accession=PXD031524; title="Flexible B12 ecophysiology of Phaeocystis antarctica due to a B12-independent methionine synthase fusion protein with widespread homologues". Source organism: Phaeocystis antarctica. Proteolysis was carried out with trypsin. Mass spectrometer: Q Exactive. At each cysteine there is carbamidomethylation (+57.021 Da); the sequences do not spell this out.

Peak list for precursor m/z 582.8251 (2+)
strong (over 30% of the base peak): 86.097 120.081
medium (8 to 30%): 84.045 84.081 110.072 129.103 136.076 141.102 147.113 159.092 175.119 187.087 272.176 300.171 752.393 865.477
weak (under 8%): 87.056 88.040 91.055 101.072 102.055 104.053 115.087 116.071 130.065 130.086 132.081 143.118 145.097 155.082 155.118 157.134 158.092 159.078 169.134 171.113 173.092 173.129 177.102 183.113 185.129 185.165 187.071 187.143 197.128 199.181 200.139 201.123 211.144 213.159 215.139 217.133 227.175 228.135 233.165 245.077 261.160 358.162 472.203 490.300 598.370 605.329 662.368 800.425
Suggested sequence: LWIFDTTLR (confidence 99%)
Monoisotopic mass: 1163.6339 Da | Share of listed intensity explained: 53% | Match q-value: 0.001 | Source protein: 2-isopropylmalate synthase (PANT1444_LOCUS5133, A0A7S0E825) | Neutral mass: 1163.636 Da | Residues the ladder does not order: L1-W2, T6-L8
Annotated peaks: 86.097 [immonium L/I], 120.081 [immonium F], 272.176 [a2], 752.393 [y6], 865.477 [y7], 175.119 [y1], 300.171 [b2], 159.092 [immonium W], 490.300 [y4], 233.165 [internal-IF-CO], 215.139 [internal-TL], 88.040 [immonium D], 605.329 [y5], 197.128 [internal-TL-H2O], 158.092 [y1-NH3], 187.143 [internal-TL-CO], 261.160 [internal-IF]